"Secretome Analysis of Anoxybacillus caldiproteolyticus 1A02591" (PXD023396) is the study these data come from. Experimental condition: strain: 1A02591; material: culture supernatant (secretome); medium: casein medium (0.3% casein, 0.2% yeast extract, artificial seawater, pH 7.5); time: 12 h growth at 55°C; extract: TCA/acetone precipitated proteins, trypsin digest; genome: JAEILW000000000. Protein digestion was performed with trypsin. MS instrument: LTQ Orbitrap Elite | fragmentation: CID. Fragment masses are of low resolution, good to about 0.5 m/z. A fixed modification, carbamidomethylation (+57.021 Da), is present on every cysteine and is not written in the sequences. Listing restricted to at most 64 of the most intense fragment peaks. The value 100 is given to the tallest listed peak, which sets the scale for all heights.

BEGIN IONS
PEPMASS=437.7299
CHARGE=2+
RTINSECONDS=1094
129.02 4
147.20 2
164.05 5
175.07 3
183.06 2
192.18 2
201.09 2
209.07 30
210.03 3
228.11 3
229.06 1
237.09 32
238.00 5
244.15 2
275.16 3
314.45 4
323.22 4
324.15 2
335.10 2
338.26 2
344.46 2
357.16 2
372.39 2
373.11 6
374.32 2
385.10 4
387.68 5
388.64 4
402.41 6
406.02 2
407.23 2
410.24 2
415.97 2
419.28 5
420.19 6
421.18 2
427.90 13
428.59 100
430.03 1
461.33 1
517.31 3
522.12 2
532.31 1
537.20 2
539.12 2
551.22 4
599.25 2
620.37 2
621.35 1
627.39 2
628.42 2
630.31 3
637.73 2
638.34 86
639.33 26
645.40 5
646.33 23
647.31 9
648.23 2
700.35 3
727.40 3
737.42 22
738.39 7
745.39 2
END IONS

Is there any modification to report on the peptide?
No, none.

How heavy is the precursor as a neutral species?
It is 873.445 Da, since (m/z − 1.00728) × 2 gives that value.

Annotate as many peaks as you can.
175.07 [y1 +R] | 551.22 [y4 +NVY] | 638.34 [y5 +S] | 737.42 [y6 +V] | 237.09 [b2 +HV] | 324.15 [b3 +S] | 537.20 [b5 +NV] | 700.35 [b6 +Y] | 419.28 [y3-H2O] | 209.07 [a2] | 428.59 [precursor-H2O²⁺] | 639.33 [y5 M+1] | 738.39 [y6 M+1]

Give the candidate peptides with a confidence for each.
HVSNVYR (near certain, 98%)

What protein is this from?
Serine aminopeptidase S33 domain-containing protein (HNR31_002161, A0A7V9Z7C0), residues 208 to 214.

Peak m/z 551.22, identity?
For m/z 551.22, the assignment is y4: the last 4 residues (NVYR), charge 1+.